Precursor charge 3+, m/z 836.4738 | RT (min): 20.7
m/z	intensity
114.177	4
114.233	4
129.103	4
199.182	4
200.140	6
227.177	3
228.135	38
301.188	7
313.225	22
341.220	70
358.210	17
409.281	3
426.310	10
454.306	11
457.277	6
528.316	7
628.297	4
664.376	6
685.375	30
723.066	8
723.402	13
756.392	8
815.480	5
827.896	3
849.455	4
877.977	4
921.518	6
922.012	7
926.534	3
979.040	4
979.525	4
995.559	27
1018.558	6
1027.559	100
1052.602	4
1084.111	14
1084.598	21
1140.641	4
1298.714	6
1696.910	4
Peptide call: GGIIIPDSAKEKPM[+15.9949]KGEVIAVGPGK, strong
Mods: oxidation on M14; Chemical formula: C111H191N29O34S; Mass error: +6.6 ppm; Explained intensity: 76%; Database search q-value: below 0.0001; Protein: Co-chaperonin GroES (groES, A0A4P6HPJ2); Residues: 23-47; Neutral mass: 2506.400 Da; Order taken from the database: G1-I3, S8-K12, P13-K15, G16-I19, P23-K25
What each peak is: y1-H2O (129.10) | internal II-CO (199.18) | a3 (200.14) | internal II (227.18) | b3 (228.14) | y3 (301.19) | a4 (313.23) | b4 (341.22) | y4 (358.21) | a5 (426.31) | b5 (454.31) | y5 (457.28) | y6 (528.32) | internal PDSAKE (628.30) | y18^2 (921.52) | y18^2 isotope (922.01) | y10 (926.53) | y19^2 (979.04) | y20-CH4SO^2 (995.56) | y20-H2O^2 (1018.56) | y20^2 (1027.56) | y21^2 (1084.11) | y22^2 (1140.64) | y13 (1298.71)

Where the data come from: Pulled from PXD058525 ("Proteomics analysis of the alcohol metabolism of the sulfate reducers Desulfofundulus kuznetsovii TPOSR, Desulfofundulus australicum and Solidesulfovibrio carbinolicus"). The peptides come from proteins digested with trypsin. The spectra come from Orbitrap Exploris 480, and fragmentation was by HCD.